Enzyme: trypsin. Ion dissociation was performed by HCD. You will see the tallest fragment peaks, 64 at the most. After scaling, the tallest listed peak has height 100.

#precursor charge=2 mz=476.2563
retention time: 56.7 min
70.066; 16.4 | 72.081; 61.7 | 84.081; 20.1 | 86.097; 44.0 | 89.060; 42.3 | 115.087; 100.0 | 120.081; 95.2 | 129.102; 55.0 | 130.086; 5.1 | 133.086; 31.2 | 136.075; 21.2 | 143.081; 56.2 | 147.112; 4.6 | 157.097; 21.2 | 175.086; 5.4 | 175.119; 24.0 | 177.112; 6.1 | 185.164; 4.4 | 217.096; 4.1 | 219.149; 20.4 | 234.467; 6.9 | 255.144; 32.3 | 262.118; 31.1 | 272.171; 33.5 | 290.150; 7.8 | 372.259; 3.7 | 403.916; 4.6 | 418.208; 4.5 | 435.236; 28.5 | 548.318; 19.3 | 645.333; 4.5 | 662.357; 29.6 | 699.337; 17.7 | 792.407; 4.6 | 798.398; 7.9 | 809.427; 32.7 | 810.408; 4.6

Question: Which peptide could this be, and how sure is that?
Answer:
* [Carbamyl]-VFNLYPR	0.99

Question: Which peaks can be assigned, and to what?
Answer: {"175.119": "y1", "272.171": "y2", "435.236": "y3", "548.318": "y4", "662.357": "y5", "809.427": "y6", "143.081": "b1", "290.150": "b2", "255.144": "y2-NH3", "418.208": "y3-NH3", "645.333": "y5-NH3", "792.407": "y6-NH3", "115.087": "a1", "262.118": "FN internal", "70.066": "Imm-P", "72.081": "Imm-V", "86.097": "Imm-L/I", "120.081": "Imm-F", "136.075": "Imm-Y"}

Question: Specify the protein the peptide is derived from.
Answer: Dihydropyrimidinase-related protein 2 (DPYSL2, Q16555), residues 391 to 397.